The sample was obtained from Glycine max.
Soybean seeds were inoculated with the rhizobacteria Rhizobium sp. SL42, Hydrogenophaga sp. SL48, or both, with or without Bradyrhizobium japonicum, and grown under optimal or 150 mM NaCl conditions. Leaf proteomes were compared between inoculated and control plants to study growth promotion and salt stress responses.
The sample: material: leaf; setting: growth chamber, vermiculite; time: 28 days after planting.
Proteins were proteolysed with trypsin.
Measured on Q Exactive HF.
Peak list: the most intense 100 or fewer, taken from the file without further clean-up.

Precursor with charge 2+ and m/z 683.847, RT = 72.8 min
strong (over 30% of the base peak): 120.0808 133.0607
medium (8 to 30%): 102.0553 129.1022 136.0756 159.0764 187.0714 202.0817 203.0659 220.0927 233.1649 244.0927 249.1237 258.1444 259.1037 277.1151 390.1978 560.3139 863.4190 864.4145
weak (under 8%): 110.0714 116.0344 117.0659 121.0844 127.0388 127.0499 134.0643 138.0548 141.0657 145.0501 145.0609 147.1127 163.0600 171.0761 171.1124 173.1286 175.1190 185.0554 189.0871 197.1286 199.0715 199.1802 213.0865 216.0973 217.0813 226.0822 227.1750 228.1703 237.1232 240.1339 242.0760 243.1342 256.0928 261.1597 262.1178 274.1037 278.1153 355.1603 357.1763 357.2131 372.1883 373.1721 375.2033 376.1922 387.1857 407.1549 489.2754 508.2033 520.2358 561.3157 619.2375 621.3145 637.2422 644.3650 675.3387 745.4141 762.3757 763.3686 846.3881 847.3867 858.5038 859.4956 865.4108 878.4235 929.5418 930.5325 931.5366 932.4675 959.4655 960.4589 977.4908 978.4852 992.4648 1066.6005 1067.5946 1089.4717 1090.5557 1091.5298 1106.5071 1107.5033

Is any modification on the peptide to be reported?
No, none to report.

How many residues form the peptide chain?
12 amino acid residues.

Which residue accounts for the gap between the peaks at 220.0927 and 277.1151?
Peak-to-peak difference 57.0224; matches glycine (G), residue mass 57.0215.

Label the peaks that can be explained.
y_1+ at 133.06, y_2+ at 220.09, y_3+ at 277.12, y_4+ at 390.20, b_2+ at 228.17, b_3+ at 357.21, b_7+ at 864.41, b_8+ at 977.49, y_1-NH3+ at 116.03, y_2-H2O+ at 202.08, y_2-NH3+ at 203.07, y_3-H2O+ at 259.10, y_4-H2O+ at 372.19, y_4-NH3+ at 373.17, y_9-H2O+ at 992.46, b_8-NH3+ at 960.46, p-NH3++ at 675.34, internal GS-CO at 117.07, internal GS-H2O at 127.05, internal GS at 145.06, internal LG at 171.11, internal IL-CO at 199.18, internal NE-CO at 216.10, internal NE-H2O at 226.08, internal IL at 227.18, internal KE-H2O at 240.13, internal EI at 243.13, internal NE at 244.09, internal KE at 258.14, internal YN at 278.12, internal NEI at 357.18, internal YNE at 407.15, internal ETYN at 508.20, internal YNEI at 520.24, immonium E at 102.06, immonium Y at 136.08, y_1+ isotope at 134.06, b_7+ isotope at 865.41

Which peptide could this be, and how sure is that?
1. VKETYNEILGSN | 99%
Probable co-eluting peptide: LFNETSDALGGSR [z=2] - y_1+ at 175.12, b_2+ at 261.16, b_3+ at 375.20, y_4+ at 376.19, y_5+ at 489.28, y_6+ at 560.31, y_8+ at 762.38, y_9+ at 863.42, y_11+ at 1106.51